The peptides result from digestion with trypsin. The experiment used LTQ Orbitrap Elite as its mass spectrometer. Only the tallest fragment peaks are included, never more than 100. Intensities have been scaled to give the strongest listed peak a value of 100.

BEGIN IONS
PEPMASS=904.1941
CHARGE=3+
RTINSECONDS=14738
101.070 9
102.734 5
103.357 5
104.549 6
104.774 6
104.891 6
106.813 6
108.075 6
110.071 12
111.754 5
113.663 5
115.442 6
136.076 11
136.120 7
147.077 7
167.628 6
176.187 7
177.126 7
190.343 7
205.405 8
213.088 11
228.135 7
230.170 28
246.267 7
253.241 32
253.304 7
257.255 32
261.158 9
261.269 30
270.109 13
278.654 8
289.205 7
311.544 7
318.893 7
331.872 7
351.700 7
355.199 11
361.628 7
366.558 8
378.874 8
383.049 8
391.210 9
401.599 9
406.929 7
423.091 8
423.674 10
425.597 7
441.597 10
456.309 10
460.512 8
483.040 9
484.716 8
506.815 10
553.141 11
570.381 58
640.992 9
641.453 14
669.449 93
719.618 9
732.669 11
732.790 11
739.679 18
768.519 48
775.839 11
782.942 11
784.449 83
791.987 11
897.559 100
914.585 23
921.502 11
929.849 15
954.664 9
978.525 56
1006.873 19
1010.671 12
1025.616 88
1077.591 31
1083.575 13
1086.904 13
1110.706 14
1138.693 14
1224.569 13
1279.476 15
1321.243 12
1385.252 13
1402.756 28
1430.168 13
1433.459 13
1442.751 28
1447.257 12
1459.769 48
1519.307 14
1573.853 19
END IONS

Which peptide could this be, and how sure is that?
{"[+229.1629]-LLNVVEQLIGPDIVGHPVWNLR": "99%"}

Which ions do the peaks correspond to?
897.559  b6+
669.449  b4+
1025.616  b7+
784.449  y6+
570.381  b3+
978.525  y8+
1459.769  y13+
768.519  b5+
1077.591  y9+
230.170  whole tag
1402.756  y12+
1442.751  y13-NH3+
1138.693  b8+
1110.706  a8+
641.453  a4+
270.109  GPD internal
110.071  imm(H)
213.088  PD internal
921.502  y7+
101.070  imm(Q)
391.210  VGHP internal
228.135  LN internal

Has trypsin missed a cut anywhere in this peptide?
None were missed.

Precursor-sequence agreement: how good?
Using the theoretical m/z of 904.1917, one obtains an error of +2.6 ppm.